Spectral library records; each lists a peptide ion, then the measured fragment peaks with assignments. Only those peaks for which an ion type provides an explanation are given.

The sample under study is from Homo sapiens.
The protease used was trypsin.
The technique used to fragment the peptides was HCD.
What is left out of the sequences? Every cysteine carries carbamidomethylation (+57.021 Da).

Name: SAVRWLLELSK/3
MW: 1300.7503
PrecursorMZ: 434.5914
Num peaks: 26
129.1025 44 y1-H2O
130.0864 21 y1-NH3
131.0817 100 a2
147.1128 41 y1
159.0766 40 b2
159.0917 10 imm W
201.1239 11 internal LS
215.1400 11 internal LE-CO
216.1339 18 y2-H2O
234.1451 66 y2
243.1341 13 internal LE
286.6686 9 y5-NH3^2
343.2112 50 y6-NH3^2
347.2287 30 y3
414.2469 20 b4
442.2561 7 internal VRW
458.2582 15 y4-H2O
476.2714 28 y4
522.8145 13 y8^2
572.3473 82 y9^2
589.3563 59 y5
599.3475 11 y10-NH3^2
600.3260 21 b5
607.8667 26 y10^2
685.4168 12 y6-NH3
713.4099 30 b6
How sure: 0.99

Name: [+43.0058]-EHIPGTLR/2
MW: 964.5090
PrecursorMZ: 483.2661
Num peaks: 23
110.0715 52 imm H
112.0871 2 imm R-NH3
155.0816 2 internal PG
158.0925 2 y1-NH3
175.1191 16 y1
211.1441 2 internal IP
223.1555 15 internal HI-CO
238.1187 3 internal PGT-H2O
251.1504 7 internal HI
256.1295 6 internal PGT
271.1772 2 y2-NH3
282.1201 3 a2
288.2040 2 y2
292.1044 2 b2-H2O
310.1150 54 b2
369.2136 3 internal IPGT
395.2048 3 a3
423.1995 3 b3
446.2724 3 y4
525.3145 3 y5-H2O
526.2991 12 y5-NH3
543.3254 100 y5
656.4102 18 y6
How sure: 0.99